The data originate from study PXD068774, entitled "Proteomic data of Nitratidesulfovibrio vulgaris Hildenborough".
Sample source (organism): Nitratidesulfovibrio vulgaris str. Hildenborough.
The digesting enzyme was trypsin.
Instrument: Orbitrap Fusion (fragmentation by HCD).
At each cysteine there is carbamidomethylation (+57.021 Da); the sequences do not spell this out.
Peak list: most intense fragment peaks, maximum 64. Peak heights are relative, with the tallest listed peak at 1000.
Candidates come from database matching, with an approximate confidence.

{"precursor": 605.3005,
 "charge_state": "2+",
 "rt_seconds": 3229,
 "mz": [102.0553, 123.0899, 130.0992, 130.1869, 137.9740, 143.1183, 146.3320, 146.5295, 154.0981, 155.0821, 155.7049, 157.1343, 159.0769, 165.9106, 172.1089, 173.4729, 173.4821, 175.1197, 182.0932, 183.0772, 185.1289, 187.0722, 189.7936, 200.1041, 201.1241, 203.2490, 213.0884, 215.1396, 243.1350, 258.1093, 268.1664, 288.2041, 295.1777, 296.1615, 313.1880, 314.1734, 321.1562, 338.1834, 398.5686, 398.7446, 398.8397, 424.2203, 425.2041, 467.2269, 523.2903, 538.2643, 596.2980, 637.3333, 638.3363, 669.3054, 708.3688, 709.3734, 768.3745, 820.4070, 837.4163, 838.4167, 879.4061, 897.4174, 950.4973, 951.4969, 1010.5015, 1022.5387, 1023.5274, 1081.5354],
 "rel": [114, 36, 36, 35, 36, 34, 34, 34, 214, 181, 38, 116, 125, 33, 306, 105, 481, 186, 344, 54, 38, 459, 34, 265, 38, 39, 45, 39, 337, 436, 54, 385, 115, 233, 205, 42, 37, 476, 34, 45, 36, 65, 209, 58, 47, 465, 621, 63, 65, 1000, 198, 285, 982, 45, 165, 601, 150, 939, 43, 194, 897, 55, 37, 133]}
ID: QALEVMAEYR, confident
Molecular formula: C52H84N14O17S
Theoretical neutral mass: 1208.5860 Da
Share of listed intensity explained: 64%
Bond coverage: 9 of 9
Protein: Inosine-5'-monophosphate dehydrogenase (guaB, Q72D85)
Protein positions: 108-117
Organism: Nitratidesulfovibrio vulgaris
Order taken from the database: none
Peaks accounted for: 669.3054 (y5); 768.3745 (y6); 897.4174 (y7); 1010.5015 (y8); 596.2980 (parent-H2O++); 338.1834 (y2); 538.2643 (y4); 182.0932 (b2-H2O); 243.1350 (int(LE)); 172.1089 (a2); 200.1041 (b2); 296.1615 (b3-NH3); 425.2041 (b4-NH3); 313.1880 (b3); 175.1197 (y1); 879.4061 (y7-H2O); 1081.5354 (y9); 157.1343 (int(AL-CO)); 295.1777 (b3-H2O); 102.0553 (immonium E); 424.2203 (b4-H2O); 467.2269 (y3); 183.0772 (b2-NH3); 523.2903 (b5-H2O); 314.1734 (int(ALE)); 215.1396 (int(LE-CO)); 185.1289 (int(AL)); 321.1562 (y2-NH3)
Likely also present: DAAIEAYADLR (2+, m/z 604.30): 187.0722 (b2); 258.1093 (b3); 288.2041 (y2); 637.3333 (y5); 708.3688 (y6); 837.4163 (y7); 950.4973 (y8)